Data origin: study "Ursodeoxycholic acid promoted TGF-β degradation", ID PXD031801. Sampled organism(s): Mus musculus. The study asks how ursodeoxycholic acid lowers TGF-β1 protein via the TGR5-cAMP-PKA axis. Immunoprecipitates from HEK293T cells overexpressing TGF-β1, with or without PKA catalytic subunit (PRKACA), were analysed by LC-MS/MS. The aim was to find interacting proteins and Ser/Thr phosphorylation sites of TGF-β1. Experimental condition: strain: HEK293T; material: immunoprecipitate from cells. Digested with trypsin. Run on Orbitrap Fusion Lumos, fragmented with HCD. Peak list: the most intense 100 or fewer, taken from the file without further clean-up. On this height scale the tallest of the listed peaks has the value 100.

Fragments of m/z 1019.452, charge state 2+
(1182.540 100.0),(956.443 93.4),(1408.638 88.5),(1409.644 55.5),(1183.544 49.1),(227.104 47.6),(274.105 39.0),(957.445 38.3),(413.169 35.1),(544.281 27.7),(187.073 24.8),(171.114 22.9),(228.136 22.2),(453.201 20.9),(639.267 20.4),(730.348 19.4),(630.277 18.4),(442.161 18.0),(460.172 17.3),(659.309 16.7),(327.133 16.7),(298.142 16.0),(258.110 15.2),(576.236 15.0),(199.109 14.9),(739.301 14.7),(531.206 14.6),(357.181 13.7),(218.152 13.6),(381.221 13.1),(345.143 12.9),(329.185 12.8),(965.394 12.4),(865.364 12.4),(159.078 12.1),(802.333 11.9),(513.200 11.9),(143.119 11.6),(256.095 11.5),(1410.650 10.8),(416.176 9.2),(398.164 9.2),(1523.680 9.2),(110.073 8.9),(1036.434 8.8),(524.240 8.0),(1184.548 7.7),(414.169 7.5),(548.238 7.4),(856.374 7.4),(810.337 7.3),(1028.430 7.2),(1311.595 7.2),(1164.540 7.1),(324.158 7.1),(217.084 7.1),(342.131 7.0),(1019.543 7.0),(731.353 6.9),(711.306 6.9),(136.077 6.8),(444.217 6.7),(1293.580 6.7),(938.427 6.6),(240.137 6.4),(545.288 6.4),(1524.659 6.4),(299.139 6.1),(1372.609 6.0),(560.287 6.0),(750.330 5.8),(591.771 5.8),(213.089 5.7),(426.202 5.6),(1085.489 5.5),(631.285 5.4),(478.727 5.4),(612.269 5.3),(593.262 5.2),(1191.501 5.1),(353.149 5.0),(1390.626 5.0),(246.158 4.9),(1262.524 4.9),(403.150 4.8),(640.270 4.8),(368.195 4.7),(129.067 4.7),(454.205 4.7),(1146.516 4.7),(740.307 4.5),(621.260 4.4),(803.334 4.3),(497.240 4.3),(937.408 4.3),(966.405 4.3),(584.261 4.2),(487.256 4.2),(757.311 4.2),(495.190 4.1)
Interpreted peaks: 1182.540 (y10); 956.443 (y8); 1408.638 (y12); 1409.644 (y12 iso1); 1183.544 (y10 iso1); 227.104 (internal-PE); 274.105 (internal-GES); 957.445 (y8 iso1); 413.169 (internal-ADPE); 544.281 (y4); 187.073 (internal-GE); 171.114 (b2); 228.136 (b3); 453.201 (internal-PEPE); 639.267 (internal-PEPEAD); 730.348 (y6); 630.277 (b7); 659.309 (y5); 298.142 (internal-PEA); 258.110 (internal-AGE); 576.236 (internal-PEADY); 199.109 (internal-PE-CO); 739.301 (internal-PEADYY); 357.181 (b4); 218.152 (y2); 381.221 (y3); 345.143 (internal-AGES); 329.185 (a4); 159.078 (internal-SA); 513.200 (internal-ADYY); 143.119 (a2); 256.095 (internal-GES-H2O); 1410.650 (y12 iso2); 1523.680 (y13); 524.240 (internal-PEPEA); 1184.548 (y10 iso2); 414.169 (internal-ADPE iso1); 856.374 (b9); 1311.595 (y11); 1164.540 (y10-H2O); 324.158 (internal-PEP); 217.084 (internal-ES); 342.131 (internal-DPE); 731.353 (y6 iso1); 136.077 (immonium Y); 444.217 (b5); 1293.580 (y11-H2O); 938.427 (y8-H2O); 545.288 (y4 iso1); 591.771 (y10++); 213.089 (internal-DP); 426.202 (b5-H2O); 1085.489 (y9); 631.285 (b7 iso1); 612.269 (b7-H2O); 1390.626 (y12-H2O); 403.150 (internal-ESAD); 640.270 (internal-PEPEAD iso1); 129.067 (internal-AG); 454.205 (internal-PEPE iso1); 740.307 (internal-PEADYY iso1); 497.240 (b6-H2O)
Shortlist:
1. VAGESADPEPEPEADYYAK: very high
Elemental formula: C89H128N20O35; Monoisotopic mass: 2036.8851 Da; Intensity explained: 80%; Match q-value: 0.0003; Protein match: Transforming growth factor beta-1 proprotein (Tgfb1, P04202); Location: 88-106; Neutral mass: 2036.889 Da